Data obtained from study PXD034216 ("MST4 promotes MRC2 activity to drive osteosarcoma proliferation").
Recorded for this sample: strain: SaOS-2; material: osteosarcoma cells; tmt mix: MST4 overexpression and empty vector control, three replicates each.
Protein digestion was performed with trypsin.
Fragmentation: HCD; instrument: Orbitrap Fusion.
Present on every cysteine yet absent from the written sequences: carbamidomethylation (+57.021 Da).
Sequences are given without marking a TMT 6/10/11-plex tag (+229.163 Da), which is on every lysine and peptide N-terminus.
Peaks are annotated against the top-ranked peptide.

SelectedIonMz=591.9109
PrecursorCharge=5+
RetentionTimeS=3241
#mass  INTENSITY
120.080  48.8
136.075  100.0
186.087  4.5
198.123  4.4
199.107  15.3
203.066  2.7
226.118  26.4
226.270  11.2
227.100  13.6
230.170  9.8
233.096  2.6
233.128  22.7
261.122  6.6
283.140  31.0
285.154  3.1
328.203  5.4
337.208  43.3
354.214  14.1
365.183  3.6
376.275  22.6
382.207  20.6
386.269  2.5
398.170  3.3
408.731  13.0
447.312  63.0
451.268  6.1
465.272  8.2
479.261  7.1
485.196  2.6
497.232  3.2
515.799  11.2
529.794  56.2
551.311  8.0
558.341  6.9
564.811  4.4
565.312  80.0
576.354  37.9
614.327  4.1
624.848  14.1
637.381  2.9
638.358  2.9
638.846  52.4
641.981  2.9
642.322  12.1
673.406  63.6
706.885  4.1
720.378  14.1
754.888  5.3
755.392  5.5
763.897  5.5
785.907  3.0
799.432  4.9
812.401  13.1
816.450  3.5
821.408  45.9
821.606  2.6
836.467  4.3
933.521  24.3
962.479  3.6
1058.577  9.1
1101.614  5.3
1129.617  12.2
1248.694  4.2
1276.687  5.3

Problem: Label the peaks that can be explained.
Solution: 120.080 is imm(F), 136.075 is imm(Y), 186.087 is internal-QG, 198.123 is internal-PQ-CO, 199.107 is internal-PE-CO, 203.066 is internal-SD, 226.118 is internal-PQ, 227.100 is internal-PE, 230.170 is cleaved tag, 233.128 is internal-PY-CO, 261.122 is internal-PY, 283.140 is internal-PQG, 285.154 is internal-QGV, 328.203 is y4-H2O++, 337.208 is y4++, 376.275 is y1, 382.207 is internal-PQGV, 386.269 is b1, 398.170 is internal-FYS, 408.731 is b5++, 447.312 is y2, 465.272 is b6++, 479.261 is internal-PQGVP, 529.794 is b7++, 558.341 is y3-H2O, 565.312 is b8++, 576.354 is y3, 638.846 is b9++, 642.322 is internal-PQGVPY, 673.406 is y4, 720.378 is b10++, 754.888 is b11-H2O++, 755.392 is b11-H2O++ iso1, 763.897 is b11++, 799.432 is b5-NH3, 812.401 is b12-H2O++, 816.450 is b5, 821.408 is b12++, 836.467 is y5, 933.521 is y6, 962.479 is b15++, 1058.577 is b7, 1129.617 is b8, 1248.694 is a9, 1276.687 is b9

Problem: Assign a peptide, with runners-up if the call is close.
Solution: RGPFELEAFYSDPQGVPYPEAK
How sure: very strong, 99%

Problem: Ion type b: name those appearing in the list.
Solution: b1, b5, b6, b7, b8, b9, b10, b11, b12 and b15.

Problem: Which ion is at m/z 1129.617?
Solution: m/z: 1129.617 | Ion: b8 | Description: the first 8 residues (RGPFELEA), charge 1+

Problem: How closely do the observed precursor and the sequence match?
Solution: With a calculated m/z of 591.9117, the error comes to -1.3 ppm.

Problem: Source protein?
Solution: Heat shock protein 105 kDa (HSPH1, Q92598), residues 437 to 458.